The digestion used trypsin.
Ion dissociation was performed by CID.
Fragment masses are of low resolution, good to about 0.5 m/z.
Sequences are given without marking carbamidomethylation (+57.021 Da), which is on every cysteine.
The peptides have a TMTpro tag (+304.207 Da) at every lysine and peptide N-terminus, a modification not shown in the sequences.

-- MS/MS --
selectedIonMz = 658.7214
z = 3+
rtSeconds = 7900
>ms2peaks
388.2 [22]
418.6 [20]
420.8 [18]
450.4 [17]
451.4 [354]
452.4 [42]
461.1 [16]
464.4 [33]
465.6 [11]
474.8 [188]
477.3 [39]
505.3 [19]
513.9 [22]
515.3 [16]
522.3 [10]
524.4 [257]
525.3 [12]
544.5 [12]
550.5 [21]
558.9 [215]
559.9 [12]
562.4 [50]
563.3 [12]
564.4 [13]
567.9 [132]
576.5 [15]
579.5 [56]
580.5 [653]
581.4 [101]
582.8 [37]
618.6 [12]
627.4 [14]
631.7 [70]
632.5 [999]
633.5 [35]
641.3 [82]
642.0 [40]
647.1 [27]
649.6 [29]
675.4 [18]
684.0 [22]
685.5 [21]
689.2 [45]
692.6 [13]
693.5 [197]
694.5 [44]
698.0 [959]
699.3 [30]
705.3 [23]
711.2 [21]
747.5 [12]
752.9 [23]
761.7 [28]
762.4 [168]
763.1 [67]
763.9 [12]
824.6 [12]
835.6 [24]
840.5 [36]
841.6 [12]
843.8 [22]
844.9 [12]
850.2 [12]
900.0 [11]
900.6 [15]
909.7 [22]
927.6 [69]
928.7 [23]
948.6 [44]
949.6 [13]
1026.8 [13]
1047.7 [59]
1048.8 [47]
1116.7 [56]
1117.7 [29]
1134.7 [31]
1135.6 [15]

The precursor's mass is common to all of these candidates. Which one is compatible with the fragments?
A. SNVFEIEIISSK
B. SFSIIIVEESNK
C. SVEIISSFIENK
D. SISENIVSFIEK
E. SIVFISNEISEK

Select D (SISENIVSFIEK). Matched ions (b and y): 3 for A, 4 for B, 3 for C, 15 for D and 5 for E.

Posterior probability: 99%
Annotation: {"451.4": "y1", "452.4": "y1 isotope", "464.4": "y5++", "474.8": "b6++", "513.9": "y6++", "524.4": "b7++", "558.9": "b8-H2O++", "562.4": "y2-H2O", "563.3": "y2-H2O isotope", "567.9": "b8++", "580.5": "y2", "581.4": "y2 isotope", "632.5": "b9-H2O++", "641.3": "b9++", "693.5": "y3", "694.5": "y3 isotope", "698.0": "b10++", "762.4": "b11++", "835.6": "b5", "840.5": "y4", "841.6": "y4 isotope", "909.7": "y5-H2O", "927.6": "y5", "928.7": "y5 isotope", "948.6": "b6", "949.6": "b6 isotope", "1047.7": "b7", "1048.8": "b7 isotope", "1116.7": "b8-H2O", "1134.7": "b8", "1135.6": "b8 isotope"}